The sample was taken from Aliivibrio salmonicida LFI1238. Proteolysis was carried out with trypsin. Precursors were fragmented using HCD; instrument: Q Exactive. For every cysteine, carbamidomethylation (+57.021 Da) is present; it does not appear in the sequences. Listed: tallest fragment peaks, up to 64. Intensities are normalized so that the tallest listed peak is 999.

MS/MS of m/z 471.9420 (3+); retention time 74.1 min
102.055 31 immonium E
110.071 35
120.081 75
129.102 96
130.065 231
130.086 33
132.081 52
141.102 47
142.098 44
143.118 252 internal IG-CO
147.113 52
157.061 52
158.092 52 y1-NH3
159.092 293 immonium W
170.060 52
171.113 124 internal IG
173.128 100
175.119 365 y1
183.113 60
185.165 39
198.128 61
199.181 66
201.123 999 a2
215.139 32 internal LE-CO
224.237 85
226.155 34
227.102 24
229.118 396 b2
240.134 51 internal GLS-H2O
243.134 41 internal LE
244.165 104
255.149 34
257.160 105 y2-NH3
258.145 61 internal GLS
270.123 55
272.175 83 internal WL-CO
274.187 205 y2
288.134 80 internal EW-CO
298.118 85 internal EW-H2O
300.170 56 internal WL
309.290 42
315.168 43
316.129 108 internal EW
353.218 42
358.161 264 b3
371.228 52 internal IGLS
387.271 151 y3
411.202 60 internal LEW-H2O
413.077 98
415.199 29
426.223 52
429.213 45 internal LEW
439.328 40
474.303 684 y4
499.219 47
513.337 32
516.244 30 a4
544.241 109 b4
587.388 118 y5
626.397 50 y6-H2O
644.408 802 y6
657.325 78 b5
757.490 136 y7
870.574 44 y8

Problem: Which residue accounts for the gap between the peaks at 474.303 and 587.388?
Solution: The gap equals 113.085 and corresponds to leucine or isoleucine (L/I), which has a residue mass of 113.084.

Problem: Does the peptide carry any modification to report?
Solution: Modifications to report: none.

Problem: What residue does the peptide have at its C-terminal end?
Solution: Arginine (R)

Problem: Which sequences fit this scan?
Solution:
- DLEWLIGLSLVR (0.99)

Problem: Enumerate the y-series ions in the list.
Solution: y1, y2, y3, y4, y5, y6, y7 and y8.

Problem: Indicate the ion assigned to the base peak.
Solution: The peak at m/z 201.123 belongs to a2, i.e. the first 2 residues (DL), charge 1+, minus CO.

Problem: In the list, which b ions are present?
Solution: b2, b3, b4 and b5.

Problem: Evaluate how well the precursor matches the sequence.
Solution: The computed m/z is 471.9415; the error is therefore +1.0 ppm.